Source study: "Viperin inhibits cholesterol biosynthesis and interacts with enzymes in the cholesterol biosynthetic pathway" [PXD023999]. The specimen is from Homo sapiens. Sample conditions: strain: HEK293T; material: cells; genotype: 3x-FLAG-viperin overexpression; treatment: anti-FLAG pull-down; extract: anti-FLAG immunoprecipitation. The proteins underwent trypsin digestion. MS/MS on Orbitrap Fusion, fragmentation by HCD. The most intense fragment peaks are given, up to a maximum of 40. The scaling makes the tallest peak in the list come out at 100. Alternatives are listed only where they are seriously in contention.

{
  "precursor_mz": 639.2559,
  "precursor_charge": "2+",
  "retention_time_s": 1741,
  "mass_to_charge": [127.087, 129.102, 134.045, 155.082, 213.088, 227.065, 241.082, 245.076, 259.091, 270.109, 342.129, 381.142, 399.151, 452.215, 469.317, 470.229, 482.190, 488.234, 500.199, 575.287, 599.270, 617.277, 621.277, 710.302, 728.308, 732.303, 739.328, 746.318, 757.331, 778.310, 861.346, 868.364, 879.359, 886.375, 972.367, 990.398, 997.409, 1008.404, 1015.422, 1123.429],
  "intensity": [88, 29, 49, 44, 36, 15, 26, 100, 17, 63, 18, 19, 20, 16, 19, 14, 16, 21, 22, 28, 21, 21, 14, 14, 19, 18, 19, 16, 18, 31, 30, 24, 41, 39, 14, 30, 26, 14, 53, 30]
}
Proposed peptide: GPDETKEEEED
Est. probability: 99%
Calculated monoisotopic mass: 1276.4943 Da; Precursor mass error: +2.3 ppm; Explained intensity: 78%; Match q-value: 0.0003; Protein match: S-adenosylmethionine-dependent nucleotide dehydratase RSAD2 (RSAD2, Q8WXG1); Taxon: Homo sapiens; Neutral mass: 1276.497 Da; Peptide ends: one end was not made by the enzyme; Residues the ladder does not order: G1-P2, K6-E7
Peaks accounted for: 134.045 is y(1) | 778.310 is y(6) | 879.359 is y(7) | 1008.404 is y(8) | 1123.429 is y(9) | 155.082 is b(2) | 270.109 is b(3) | 399.151 is b(4) | 500.199 is b(5) | 757.331 is b(7) | 886.375 is b(8) | 1015.422 is b(9) | 245.076 is y(2)-H2O | 861.346 is y(7)-H2O | 990.398 is y(8)-H2O | 381.142 is b(4)-H2O | 482.190 is b(5)-H2O | 739.328 is b(7)-H2O | 868.364 is b(8)-H2O | 997.409 is b(9)-H2O | 127.087 is a(2) | 213.088 is internal PD | 241.082 is internal EE-H2O | 259.091 is internal EE | 342.129 is internal PDE | 488.234 is internal ETKE